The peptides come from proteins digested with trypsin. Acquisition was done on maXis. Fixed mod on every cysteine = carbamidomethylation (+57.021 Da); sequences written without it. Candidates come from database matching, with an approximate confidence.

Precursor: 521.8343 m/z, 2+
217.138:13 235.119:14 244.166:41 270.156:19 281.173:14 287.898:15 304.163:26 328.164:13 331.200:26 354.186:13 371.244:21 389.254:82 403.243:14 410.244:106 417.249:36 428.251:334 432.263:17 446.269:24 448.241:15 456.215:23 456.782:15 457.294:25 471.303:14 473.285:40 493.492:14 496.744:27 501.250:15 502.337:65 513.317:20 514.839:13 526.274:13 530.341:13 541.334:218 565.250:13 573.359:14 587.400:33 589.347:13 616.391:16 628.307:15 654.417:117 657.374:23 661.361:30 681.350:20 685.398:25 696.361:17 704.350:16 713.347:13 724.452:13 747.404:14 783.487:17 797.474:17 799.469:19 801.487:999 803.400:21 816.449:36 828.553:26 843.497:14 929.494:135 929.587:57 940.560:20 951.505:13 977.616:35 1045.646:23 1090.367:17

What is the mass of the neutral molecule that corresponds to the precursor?
A neutral mass of 1041.654 Da follows from (m/z − 1.00728) × 2.

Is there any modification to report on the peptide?
No, nothing to report.

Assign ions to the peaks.
ion	m/z
y2+	244.166
y3+	331.200
b3-H2O+	371.244
b3+	389.254
y4-H2O+	410.244
y4+	428.251
y8-NH3++	456.782
b4+	502.337
parent-NH3++	513.317
y5+	541.334
y6+	654.417
y7-H2O+	783.487
y7+	801.487
y8+	929.587

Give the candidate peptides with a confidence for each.
LKFIIPSPK
Reliability: 99%

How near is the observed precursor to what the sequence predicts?
The error is -4.4 ppm relative to the theoretical m/z of 521.8366.

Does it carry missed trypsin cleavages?
1 missed, following K2.

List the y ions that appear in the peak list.
y2, y3, y4, y5, y6, y7 and y8.